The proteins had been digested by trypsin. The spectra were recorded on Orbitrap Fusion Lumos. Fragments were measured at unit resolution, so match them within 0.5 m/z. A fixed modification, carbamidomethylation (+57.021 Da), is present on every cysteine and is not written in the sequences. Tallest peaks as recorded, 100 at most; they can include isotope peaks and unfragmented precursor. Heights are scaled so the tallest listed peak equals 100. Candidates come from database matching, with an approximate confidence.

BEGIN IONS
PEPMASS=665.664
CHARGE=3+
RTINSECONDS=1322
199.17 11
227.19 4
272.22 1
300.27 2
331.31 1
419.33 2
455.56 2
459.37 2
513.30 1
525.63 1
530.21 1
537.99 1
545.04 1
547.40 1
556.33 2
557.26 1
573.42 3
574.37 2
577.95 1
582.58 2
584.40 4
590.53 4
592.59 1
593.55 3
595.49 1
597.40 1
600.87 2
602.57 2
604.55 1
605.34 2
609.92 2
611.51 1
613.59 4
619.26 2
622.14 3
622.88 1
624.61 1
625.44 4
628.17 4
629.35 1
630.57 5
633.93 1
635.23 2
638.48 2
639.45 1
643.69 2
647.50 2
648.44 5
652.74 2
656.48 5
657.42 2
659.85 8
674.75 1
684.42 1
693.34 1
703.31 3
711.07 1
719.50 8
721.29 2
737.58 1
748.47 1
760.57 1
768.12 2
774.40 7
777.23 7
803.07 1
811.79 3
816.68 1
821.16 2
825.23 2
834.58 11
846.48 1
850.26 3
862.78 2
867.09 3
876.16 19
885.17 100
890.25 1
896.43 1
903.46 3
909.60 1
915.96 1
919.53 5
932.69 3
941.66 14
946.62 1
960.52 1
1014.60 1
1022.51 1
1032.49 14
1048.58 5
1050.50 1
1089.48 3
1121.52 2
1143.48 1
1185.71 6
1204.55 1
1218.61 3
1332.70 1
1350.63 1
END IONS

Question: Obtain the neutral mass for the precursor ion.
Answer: 1993.970 Da; that is (m/z − 1.00728) times 3.

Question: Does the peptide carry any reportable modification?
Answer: None.

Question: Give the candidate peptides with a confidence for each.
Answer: LITDDDHHESLATQSGKK (secure, 99%)

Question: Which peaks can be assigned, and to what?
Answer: 199.17 a2, 227.19 b2, 573.42 b10-H2O 2+, 593.55 y11 2+, 648.44 y6, 719.50 y7 or y13 2+, 834.58 y15 2+, 876.16 y16-H2O 2+, 885.17 y16 2+, 919.53 y9, 941.66 y17 2+, 1048.58 y10, 1185.71 y11

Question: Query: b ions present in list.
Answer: b2.

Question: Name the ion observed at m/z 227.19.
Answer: The ion b2 accounts for m/z 227.19: the first 2 residues (LI), charge 1+.